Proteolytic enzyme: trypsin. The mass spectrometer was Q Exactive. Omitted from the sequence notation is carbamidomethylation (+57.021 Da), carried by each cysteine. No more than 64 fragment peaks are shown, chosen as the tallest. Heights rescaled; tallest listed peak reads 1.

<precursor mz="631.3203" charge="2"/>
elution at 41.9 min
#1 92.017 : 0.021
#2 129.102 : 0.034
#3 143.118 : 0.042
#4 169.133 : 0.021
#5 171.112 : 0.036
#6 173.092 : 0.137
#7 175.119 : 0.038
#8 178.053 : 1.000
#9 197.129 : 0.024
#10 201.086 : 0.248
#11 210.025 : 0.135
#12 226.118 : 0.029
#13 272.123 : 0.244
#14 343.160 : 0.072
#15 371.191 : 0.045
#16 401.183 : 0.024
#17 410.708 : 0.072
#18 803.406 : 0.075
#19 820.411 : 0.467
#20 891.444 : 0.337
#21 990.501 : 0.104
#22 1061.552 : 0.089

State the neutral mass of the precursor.
1260.626 Da, calculated as (m/z − 1.00728) × 2.

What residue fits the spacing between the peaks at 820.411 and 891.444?
For a gap of 71.033, the match is alanine (A), with residue mass 71.037.

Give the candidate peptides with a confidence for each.
AEAVAPQWFSR - near certain, 99%

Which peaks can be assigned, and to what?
{"143.118": "internal AV-CO", "171.112": "internal AV", "173.092": "a2", "175.119": "y1", "201.086": "b2", "226.118": "internal PQ", "272.123": "b3", "371.191": "b4", "410.708": "y6^2", "820.411": "y6", "891.444": "y7", "1061.552": "y9"}

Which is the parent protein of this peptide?
DUF885 domain-containing protein (RAM_15115, A0A9R0NVR3), residues 865 to 875.

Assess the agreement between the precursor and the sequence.
The calculated m/z comes out at 631.3198, for an error of +0.7 ppm.

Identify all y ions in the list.
y1, y6, y7 and y9.

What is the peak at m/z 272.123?
m/z 272.123 represents b3, namely the first 3 residues (AEA), charge 1+.